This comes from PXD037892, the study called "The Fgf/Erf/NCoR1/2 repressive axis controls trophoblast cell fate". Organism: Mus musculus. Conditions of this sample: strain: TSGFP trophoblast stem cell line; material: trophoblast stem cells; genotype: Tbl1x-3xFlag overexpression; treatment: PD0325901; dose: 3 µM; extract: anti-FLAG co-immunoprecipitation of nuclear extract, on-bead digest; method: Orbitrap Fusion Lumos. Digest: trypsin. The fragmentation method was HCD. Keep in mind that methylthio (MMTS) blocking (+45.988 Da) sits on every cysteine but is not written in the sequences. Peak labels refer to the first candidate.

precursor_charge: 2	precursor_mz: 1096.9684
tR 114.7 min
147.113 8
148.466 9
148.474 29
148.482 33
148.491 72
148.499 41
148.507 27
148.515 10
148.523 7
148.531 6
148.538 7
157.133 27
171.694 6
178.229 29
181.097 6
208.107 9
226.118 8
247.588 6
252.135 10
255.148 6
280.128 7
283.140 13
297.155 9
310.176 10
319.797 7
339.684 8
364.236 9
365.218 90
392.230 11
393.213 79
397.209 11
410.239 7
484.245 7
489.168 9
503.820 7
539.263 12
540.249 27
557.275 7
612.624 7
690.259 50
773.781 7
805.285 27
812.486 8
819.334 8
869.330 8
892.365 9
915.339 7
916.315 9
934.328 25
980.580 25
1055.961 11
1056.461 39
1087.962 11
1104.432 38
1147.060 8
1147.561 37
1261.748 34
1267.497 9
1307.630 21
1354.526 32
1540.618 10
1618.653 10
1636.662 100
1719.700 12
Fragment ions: 147.113 (y1 +K) | 310.176 (y2 +Y) | 397.209 (y3 +S) | 690.259 (y6 +GSC) | 805.285 (y7 +D) | 934.328 (y8 +E) | 1104.432 (y10 +GL) | 1267.497 (y11 +Y) | 1354.526 (y12 +S) | 1636.662 (y15 +PGQ) | 226.118 (b2 +QP) | 297.155 (b3 +A) | 410.239 (b4 +I) | 557.275 (b5 +M[+15.9949]) | 916.315 (y8-H2O) | 1618.653 (y15-H2O) | 1719.700 (y16-CH4SO) | 208.107 (b2-H2O) | 280.128 (b3-NH3) | 392.230 (b4-H2O) | 393.213 (b4-NH3) | 539.263 (b5-H2O) | 540.249 (b5-NH3) | 1087.962 (prec-H2O++) | 283.140 (internal PGQ)
Top candidate: QPAIM[+15.9949]PGQSYGLEDGSCSYK, very strong, 99%
Formula: C92H141N23O33S3 | Calculated mass: 2191.9224 Da | Share of listed intensity explained: 43% | Cleavages seen: 13 of 19 | Neutral mass: 2191.922 Da | Residues whose order the peaks leave open: Q1-P2, P6-Q8, G11-L12, G15-C17